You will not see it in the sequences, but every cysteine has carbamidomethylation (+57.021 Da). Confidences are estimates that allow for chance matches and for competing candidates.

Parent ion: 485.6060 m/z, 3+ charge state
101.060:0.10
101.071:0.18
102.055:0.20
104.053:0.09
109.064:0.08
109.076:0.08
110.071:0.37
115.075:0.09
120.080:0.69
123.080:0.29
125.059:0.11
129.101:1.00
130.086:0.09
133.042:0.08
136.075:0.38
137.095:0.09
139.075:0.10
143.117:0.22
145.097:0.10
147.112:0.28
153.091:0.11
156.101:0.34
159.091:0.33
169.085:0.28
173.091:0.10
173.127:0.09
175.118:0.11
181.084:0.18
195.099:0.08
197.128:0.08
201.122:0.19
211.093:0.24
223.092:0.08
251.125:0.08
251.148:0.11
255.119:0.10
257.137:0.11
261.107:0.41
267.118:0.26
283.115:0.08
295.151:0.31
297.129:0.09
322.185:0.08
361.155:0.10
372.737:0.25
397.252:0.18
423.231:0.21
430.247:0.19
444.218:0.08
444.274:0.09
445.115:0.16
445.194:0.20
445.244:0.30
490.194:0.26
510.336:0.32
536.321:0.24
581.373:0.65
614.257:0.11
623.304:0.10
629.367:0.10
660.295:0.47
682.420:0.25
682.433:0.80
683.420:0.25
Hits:
#1 CK[Lactyl]ELGITALHIK, 75%
#2 other, 25%
Measured neutral mass: 1453.796 Da
Ion assignments: 102.055: immonium E, 110.071: immonium H, 129.101: y1-18, 130.086: y1-17, 133.042: a1, 147.112: y1, 322.185: ALH internal, 361.155: b2, 397.252: y3, 423.231: TALH internal, 490.194: b3, 510.336: y4, 581.373: y5, 660.295: b5, 682.420: y6

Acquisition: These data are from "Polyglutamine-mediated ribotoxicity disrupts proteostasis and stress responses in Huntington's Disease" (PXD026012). The study's record names Homo sapiens and Mus musculus. The sample: method: HCD, Orbitrap MS/MS peak list (MaxQuant). The protease used was trypsin. Multiply charged fragments may be listed at their singly charged m/z, since the data were charge-deconvoluted.